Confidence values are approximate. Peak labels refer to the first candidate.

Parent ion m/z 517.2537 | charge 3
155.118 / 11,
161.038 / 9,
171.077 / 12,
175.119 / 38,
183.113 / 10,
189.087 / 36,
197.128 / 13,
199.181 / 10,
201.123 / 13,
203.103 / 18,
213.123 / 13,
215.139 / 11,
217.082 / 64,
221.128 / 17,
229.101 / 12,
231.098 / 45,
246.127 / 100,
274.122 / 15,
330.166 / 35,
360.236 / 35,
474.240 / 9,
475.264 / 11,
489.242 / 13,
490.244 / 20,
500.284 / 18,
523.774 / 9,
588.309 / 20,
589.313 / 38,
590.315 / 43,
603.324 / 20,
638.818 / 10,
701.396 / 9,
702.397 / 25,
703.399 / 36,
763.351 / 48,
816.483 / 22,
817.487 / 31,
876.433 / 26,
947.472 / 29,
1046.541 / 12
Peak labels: 175.119: y1, 360.236: y2, 475.264: y3, 603.324: y4, 763.351: y5, 876.433: y6, 947.472: y7, 474.240: y7++, 1046.541: y8, 523.774: y8++, 638.818: y10++, 274.122: b2, 246.127: a2, 330.166: int TEV
Sequences that fit:
1) C(+57.02)LTEVALC(+57.02)QDK(+57.02)R (prob. 90%)
Formula: C62H108N20O22S2; Calculated mass: 1548.7388 Da; Precursor mass error: +0.3 ppm; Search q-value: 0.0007; Organism: Homo sapiens; Neutral mass: 1548.739 Da

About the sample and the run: This one is from Homo sapiens. Experimental condition: material: purified recombinant MRN complex with ATM and DNA; strain: Expi293F (expression host); treatment: BS3 crosslinking with 80 bp dsDNA, ATP and ATM; extract: in-gel trypsin digest. Proteolysis was carried out with trypsin. Mass spectrometer: Orbitrap Exploris 480. The software merged each recognised isotope cluster into one peak at charge 1.